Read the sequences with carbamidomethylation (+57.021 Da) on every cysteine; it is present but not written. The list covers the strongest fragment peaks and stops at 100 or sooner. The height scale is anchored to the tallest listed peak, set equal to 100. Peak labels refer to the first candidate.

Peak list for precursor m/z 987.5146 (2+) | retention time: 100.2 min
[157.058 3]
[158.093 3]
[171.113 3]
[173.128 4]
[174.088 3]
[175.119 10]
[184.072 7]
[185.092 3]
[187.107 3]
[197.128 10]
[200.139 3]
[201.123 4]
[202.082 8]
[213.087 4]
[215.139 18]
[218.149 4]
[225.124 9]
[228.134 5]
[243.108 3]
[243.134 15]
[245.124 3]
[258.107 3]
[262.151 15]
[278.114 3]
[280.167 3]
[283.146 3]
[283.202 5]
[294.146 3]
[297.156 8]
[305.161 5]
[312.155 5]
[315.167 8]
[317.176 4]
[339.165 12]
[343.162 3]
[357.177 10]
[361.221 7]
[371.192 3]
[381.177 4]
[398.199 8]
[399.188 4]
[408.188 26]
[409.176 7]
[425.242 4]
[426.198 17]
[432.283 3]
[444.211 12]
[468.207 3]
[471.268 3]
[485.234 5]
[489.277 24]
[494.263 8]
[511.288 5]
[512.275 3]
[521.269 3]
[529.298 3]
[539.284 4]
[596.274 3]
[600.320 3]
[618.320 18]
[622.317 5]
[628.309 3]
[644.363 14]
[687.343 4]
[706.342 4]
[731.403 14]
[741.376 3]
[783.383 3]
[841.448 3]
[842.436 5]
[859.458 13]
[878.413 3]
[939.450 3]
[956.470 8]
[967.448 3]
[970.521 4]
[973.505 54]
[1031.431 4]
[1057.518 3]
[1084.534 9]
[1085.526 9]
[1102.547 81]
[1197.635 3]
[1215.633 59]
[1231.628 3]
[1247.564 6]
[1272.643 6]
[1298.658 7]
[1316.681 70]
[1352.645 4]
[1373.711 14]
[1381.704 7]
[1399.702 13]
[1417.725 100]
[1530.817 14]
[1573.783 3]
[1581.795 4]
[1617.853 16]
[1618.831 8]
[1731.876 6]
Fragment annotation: 175.12 y1; 262.15 y2; 361.22 y3; 489.28 y4; 618.32 y5; 731.40 y6; 859.46 y7; 973.51 y8; 1102.55 y9; 1215.63 y10; 1316.68 y11; 1417.73 y12; 1530.82 y13; 1617.85 y14; 1731.88 y15; 243.13 b2; 357.18 b3; 444.21 b4; 158.09 y1-NH3; 245.12 y2-NH3; 471.27 y4-H2O; 841.45 y7-H2O; 842.44 y7-NH3; 956.47 y8-NH3; 1084.53 y9-H2O; 1085.53 y9-NH3; 1298.66 y11-H2O; 225.12 b2-H2O; 339.17 b3-H2O; 426.20 b4-H2O; 539.28 b5-H2O; 741.38 b7-H2O; 215.14 a2; 173.13 int SL-CO; 174.09 int NS-CO; 184.07 int NS-H2O; 187.11 int VS; 200.14 int LN-CO; 201.12 int SL; 202.08 int NS; 228.13 int LN; 243.11 int NQ; 258.11 int EQ; 297.16 int LNS-H2O; 315.17 int LNS; 371.19 int QLE; 485.23 int LENQ
Peptide: ELNSLTTLENQLEQVSR - almost certain, 99%
Modifications: none
Chemical formula: C82H140N24O32
Share of listed intensity explained: 73%
Bonds covered: 15 of 16
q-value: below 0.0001
Residues the ladder does not order: E1-L2

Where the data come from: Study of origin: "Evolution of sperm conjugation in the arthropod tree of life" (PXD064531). Sample conditions: organism: Cuerna striata; material: spermatostyles (pooled from several males); extract: SDS-PAGE gel slice, in-gel tryptic digest; fraction: gel slice 2. The protease here was trypsin. Acquisition instrument: Orbitrap Fusion Lumos.